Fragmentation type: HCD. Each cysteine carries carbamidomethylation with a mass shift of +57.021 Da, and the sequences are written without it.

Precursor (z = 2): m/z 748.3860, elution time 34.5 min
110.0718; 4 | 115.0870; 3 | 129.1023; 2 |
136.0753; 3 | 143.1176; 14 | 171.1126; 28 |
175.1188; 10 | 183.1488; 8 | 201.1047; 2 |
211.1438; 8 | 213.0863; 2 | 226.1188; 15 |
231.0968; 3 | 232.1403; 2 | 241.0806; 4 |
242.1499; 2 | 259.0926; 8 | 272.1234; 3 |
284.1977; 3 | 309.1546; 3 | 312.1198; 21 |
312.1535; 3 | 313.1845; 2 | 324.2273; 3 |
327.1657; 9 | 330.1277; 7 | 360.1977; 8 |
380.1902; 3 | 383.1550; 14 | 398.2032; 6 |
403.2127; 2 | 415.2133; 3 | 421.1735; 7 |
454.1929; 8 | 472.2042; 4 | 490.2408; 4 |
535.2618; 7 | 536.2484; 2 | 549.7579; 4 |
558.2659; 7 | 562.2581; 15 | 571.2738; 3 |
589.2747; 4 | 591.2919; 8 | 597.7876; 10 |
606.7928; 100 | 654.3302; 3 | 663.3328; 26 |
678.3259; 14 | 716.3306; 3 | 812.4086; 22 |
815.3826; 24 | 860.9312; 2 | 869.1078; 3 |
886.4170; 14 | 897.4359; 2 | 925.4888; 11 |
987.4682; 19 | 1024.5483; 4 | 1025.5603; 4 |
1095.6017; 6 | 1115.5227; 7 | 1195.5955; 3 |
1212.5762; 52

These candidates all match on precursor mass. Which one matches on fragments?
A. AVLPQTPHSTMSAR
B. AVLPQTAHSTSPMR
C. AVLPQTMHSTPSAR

The answer is B.

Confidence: confident
Annotation:
- 110.0718: H immonium
- 143.1176: a2
- 171.1126: b2
- 175.1188: y1
- 183.1488: int. LP-CO
- 211.1438: int. LP
- 226.1188: int. PQ
- 284.1977: b3
- 309.1546: int. PQT-H2O
- 327.1657: int. PQT
- 398.2032: int. PQTA
- 403.2127: y3
- 490.2408: y4
- 535.2618: int. PQTAH
- 549.7579: y10-NH3++
- 558.2659: y10++
- 591.2919: y5
- 597.7876: y11-H2O++
- 606.7928: y11++
- 654.3302: y12-H2O++
- 663.3328: y12++
- 678.3259: y6
- 815.3826: y7
- 886.4170: y8
- 987.4682: y9
- 1115.5227: y10
- 1212.5762: y11